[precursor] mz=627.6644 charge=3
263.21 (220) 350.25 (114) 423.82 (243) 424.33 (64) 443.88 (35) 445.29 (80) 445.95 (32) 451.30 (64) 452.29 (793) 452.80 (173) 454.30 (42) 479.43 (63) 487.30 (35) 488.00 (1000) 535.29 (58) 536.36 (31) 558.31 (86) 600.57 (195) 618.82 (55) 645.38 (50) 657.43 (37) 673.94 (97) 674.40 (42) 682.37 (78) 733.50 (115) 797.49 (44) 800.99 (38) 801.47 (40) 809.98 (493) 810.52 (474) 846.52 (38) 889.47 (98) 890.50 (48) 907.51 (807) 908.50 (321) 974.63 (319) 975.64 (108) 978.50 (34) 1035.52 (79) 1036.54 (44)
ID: [TMTpro]-VGGTNLGAPGAFGQSPF (0.99)
Modified residues: a TMTpro tag on the N-terminus; Chemical formula: C79[13C]7H130N20[15N]2O25; Calculated mass: 1879.9753 Da; Cleavages seen: 8 of 16; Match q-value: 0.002; Protein's organism: Homo sapiens; Cleavage: one end was not made by the enzyme; Residues the ladder does not order: V1-N5, P9-A11, G13-Q14, P16-F17
Assigned peaks:
263.21 (220)(y2) 350.25 (114)(y3) 423.82 (243)(b6++) 424.33 (64)(n/a) 443.88 (35)(n/a) 445.29 (80)(y9-H2O++) 445.95 (32)(n/a) 451.30 (64)(n/a) 452.29 (793)(b7++) 452.80 (173)(n/a) 454.30 (42)(n/a) 479.43 (63)(n/a) 487.30 (35)(n/a) 488.00 (1000)(b8++) 535.29 (58)(y5) 536.36 (31)(n/a) 558.31 (86)(n/a) 600.57 (195)(b11++) 618.82 (55)(n/a) 645.38 (50)(n/a) 657.43 (37)(n/a) 673.94 (97)(b12++) 674.40 (42)(n/a) 682.37 (78)(y6) 733.50 (115)(b5) 797.49 (44)(n/a) 800.99 (38)(b15-H2O++) 801.47 (40)(n/a) 809.98 (493)(b15++) 810.52 (474)(n/a) 846.52 (38)(b6) 889.47 (98)(y9-H2O) 890.50 (48)(n/a) 907.51 (807)(y9) 908.50 (321)(y9 isotope) 974.63 (319)(b8) 975.64 (108)(b8 isotope) 978.50 (34)(y10) 1035.52 (79)(y11) 1036.54 (44)(y11 isotope)

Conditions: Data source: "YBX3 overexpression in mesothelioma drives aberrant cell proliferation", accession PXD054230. Sampled organism(s): Homo sapiens. OOPS (AGPC phase partition) interfaces and inputs solubilised in RapiGest, reduced, alkylated, trypsin digested, TMTpro labelled, high-pH reverse-phase fractionated; nano-LC C18 on Orbitrap Eclipse, DDA with TMT MS2/MS3. The proteins were cleaved with trypsin. Fragmentation by CID. The fragment scans are low resolution (about ±0.5 m/z).